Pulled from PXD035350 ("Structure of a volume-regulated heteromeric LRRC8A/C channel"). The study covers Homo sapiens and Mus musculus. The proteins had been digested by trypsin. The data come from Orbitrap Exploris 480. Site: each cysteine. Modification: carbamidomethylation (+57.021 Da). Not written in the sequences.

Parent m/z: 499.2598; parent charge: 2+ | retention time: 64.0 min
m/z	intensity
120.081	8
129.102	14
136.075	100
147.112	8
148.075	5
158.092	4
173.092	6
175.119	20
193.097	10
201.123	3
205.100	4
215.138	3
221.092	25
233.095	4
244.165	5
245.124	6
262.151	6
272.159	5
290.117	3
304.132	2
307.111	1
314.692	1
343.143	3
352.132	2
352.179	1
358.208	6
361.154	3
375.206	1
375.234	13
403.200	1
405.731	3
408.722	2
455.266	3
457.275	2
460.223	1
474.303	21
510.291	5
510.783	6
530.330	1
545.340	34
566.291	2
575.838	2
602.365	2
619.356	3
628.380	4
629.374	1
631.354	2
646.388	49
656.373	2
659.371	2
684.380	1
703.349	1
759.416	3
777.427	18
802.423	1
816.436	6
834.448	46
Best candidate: YGMTAVLSR
Probability correct: 99%
Modified residues: none
Molecular formula: C43H72N12O13S
Monoisotopic mass: 996.5063 Da
Precursor error: -1.2 ppm
Measured neutral mass: 996.505 Da
Peptide ends: one end was not made by the enzyme
Order taken from the database: none
What each peak is: 136.075 immonium Y | 646.388 y6 | 834.448 y8 | 545.340 y5 | 221.092 b2 | 474.303 y4 | 175.119 y1 | 777.427 y7 | 375.234 y3 | 193.097 a2 | 262.151 y2 | 245.124 y2-NH3 | 173.092 int TA | 358.208 y3-NH3 | 816.436 y8-H2O | 272.159 int TAV | 158.092 y1-NH3 | 205.100 int MT-CO | 233.095 int MT | 628.380 y6-H2O | 201.123 int LS | 290.117 int GMT | 759.416 y7-H2O | 361.154 int GMTA | 304.132 int MTA | 457.275 y4-NH3 | 352.132 b3 | 408.722 y8-H2O^2 | 314.692 y6-H2O^2 | 403.200 int MTAV